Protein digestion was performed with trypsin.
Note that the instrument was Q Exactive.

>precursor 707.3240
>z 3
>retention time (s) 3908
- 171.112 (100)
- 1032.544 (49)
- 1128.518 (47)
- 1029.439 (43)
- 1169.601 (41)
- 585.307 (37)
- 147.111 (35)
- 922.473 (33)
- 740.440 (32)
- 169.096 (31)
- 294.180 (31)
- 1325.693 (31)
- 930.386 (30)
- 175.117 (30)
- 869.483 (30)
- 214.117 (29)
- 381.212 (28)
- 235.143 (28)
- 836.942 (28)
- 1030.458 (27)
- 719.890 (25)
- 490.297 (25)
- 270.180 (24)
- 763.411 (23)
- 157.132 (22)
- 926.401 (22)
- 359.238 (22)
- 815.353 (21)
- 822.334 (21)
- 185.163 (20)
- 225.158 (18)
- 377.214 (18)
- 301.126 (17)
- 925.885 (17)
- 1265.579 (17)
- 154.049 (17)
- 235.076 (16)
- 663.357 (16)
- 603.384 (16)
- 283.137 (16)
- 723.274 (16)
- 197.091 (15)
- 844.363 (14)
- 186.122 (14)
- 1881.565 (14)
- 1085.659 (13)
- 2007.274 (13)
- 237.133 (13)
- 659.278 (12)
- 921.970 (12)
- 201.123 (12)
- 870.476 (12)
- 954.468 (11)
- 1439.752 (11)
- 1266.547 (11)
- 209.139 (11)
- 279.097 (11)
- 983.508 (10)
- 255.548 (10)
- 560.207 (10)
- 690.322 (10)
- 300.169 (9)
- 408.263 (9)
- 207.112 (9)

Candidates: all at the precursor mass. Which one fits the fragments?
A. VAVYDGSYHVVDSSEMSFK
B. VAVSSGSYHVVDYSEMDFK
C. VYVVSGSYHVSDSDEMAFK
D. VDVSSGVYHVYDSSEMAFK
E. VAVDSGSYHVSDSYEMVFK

A, peptide VAVYDGSYHVVDSSEMSFK. Tally of matched b and y ions: 12 for A, 5 for B, 3 for C, 2 for D and 5 for E.

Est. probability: 99%
Labelled peaks:
m/z 147.111: y1
m/z 171.112: b2
m/z 270.180: b3
m/z 294.180: y2
m/z 381.212: y3
m/z 815.353: y7
m/z 844.363: y15 2+
m/z 925.885: y16 2+
m/z 930.386: y8
m/z 1029.439: y9
m/z 1128.518: y10
m/z 1265.579: y11
Looks chimeric with: VNSM(ox)FSLGVHYEHLLTTR [z=3] - y1 175.117, b2 214.117, y3 377.214, y4 490.297, y6 740.440, y7 869.483, y8 1032.544, y9 1169.601, y11 1325.693